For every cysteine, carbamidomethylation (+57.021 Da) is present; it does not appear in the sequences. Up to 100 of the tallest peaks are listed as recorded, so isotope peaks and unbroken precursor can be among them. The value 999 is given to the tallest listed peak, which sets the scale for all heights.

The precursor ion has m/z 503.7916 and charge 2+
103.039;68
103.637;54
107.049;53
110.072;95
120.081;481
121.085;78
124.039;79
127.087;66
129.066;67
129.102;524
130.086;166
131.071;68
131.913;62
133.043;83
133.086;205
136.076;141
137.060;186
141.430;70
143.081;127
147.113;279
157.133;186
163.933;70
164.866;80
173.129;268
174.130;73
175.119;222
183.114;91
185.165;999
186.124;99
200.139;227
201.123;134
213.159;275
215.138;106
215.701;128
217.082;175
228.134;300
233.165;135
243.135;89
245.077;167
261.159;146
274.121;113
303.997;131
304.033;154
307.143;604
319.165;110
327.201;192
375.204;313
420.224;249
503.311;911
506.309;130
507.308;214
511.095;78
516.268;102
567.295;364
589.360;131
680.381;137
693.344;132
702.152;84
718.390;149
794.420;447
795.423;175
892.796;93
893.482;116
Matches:
1. LVNIFLCK (secure)
Mods: only the fixed ones
Formula: C47H79N11O11S
Matched intensity: 45%
Bonds covered: 7 of 7
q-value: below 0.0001
Order not fixed by the main ion series: none
Annotated peaks:
147.11	y1
307.14	y2
420.22	y3
567.30	y4
680.38	y5
794.42	y6
893.48	y7
213.16	b2
327.20	b3
129.10	y1-H2O
130.09	y1-NH3
185.17	a2
375.20	internal NIF
120.08	immonium F
133.04	immonium C(cam)
121.09	immonium F+i
795.42	y6+i

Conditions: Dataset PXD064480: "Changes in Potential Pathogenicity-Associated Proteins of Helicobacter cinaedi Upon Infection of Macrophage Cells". Species sampled: Helicobacter cinaedi CCUG 18818 = ATCC BAA-847. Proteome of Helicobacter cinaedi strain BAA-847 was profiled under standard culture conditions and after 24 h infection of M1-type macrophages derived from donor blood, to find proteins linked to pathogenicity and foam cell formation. Proteolysis was carried out with trypsin. Instrument for these spectra: Q Exactive HF.